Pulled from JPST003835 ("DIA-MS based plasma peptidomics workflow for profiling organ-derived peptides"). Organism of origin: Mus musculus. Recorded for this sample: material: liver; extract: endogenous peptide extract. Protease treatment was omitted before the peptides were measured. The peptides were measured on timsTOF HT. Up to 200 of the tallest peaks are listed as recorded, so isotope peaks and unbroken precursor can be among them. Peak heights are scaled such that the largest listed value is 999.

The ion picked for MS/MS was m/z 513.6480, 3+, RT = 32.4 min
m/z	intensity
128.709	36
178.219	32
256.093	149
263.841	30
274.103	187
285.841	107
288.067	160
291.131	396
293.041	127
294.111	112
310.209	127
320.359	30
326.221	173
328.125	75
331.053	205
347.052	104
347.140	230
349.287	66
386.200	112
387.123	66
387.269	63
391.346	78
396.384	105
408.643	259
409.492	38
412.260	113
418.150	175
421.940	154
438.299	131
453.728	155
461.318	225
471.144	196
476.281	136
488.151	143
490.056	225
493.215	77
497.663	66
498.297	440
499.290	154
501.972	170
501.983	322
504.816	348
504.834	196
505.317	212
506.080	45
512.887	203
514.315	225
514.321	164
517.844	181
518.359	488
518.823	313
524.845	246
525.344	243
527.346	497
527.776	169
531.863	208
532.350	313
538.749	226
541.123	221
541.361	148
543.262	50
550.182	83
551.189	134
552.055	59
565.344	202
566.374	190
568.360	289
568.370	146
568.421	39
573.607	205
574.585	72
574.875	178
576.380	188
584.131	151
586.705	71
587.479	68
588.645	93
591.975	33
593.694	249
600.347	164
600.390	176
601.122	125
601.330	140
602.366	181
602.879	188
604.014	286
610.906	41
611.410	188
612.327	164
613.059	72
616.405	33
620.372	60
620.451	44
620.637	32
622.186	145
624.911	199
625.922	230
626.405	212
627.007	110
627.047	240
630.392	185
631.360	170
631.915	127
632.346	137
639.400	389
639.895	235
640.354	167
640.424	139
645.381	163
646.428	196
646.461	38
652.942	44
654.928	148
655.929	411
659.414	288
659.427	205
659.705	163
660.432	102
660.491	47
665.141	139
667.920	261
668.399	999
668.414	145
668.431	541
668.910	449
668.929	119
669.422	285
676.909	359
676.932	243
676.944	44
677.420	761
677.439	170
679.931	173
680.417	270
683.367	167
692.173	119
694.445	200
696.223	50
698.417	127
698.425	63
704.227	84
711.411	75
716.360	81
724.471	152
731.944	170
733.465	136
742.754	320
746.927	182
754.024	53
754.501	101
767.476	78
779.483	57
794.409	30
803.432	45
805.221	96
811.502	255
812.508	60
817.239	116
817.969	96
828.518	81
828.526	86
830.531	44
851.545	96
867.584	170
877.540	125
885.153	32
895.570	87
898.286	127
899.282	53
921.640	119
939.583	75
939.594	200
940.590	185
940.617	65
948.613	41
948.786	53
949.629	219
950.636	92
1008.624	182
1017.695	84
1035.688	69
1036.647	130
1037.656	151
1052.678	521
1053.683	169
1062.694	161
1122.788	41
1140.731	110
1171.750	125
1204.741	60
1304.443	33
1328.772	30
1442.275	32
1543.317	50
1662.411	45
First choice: SVLLRELKPVLSQG
Match probability: 99%
Modified residues: none
Elemental formula: C69H123N19O20
Calculated mass: 1537.9192 Da
Precursor error: +1.9 ppm
Bonds covered: 9 of 13
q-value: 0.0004
Protein: AP-3 complex subunit beta-1 (Ap3b1, Q9Z1T1)
Observed mass: 1537.922 Da
Order not fixed by the main ion series: S1-V2, L4-E6, Q13-G14
Annotated peaks: y3-NH3 = 274.103 | y3 = 291.131 | internal PVL = 310.209 | y4-H2O = 386.200 | y8-H2O^2+ = 412.260 | b9^2+ = 518.823 | b10^2+ = 568.360 | y6 = 600.347 | y11^2+ = 620.372 | b11^2+ = 624.911 | b12-H2O^2+ = 659.414 | y12-H2O^2+ = 667.920 | y12-NH3^2+ = 668.399 | b12^2+ = 668.431 | b12^2+ 13C = 668.929 | y12^2+ = 676.909 | b6-H2O = 680.417 | b6 = 698.417 | y7-NH3 = 711.411 | b7 = 811.502 | b7 13C = 812.508 | b8 = 939.594 | b8 13C = 940.590 | b9 = 1036.647 | b9 13C = 1037.656